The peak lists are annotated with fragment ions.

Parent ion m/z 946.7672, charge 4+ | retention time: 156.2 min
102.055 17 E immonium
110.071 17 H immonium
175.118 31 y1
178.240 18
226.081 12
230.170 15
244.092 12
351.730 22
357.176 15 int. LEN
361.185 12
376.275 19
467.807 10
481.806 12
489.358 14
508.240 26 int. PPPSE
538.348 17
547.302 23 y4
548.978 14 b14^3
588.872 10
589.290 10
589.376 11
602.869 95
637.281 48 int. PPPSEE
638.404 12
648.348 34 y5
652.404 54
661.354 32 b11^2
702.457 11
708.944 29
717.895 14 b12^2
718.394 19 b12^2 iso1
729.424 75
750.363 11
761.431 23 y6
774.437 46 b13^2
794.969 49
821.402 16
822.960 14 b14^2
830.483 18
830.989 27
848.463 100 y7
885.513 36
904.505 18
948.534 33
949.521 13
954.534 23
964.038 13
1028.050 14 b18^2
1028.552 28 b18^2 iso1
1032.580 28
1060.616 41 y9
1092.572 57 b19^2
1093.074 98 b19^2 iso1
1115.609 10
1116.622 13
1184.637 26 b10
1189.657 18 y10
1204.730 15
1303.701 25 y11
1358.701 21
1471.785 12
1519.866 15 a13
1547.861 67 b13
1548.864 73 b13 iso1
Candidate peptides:
1. VLENTFRPQVHLLPPPSEELALNELVSLTC[+57.0215]LVR (confidence 0.90)
PTMs: carbamidomethylation on C30; Molecular formula: C170H279N45O50S; Calculated mass: 3783.0393 Da; Intensity explained: 53%; Bond coverage: 15 of 32; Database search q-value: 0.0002; Order not shown by the fragments: V1-V10, P15-E18, L20-L22, L25-V26, C30-V32

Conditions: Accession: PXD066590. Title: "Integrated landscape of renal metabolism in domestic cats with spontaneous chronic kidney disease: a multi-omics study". Sample origin: Felis catus. Experimental condition: material: kidney cortex. The protease here was trypsin. The spectra were recorded on Orbitrap Fusion Lumos.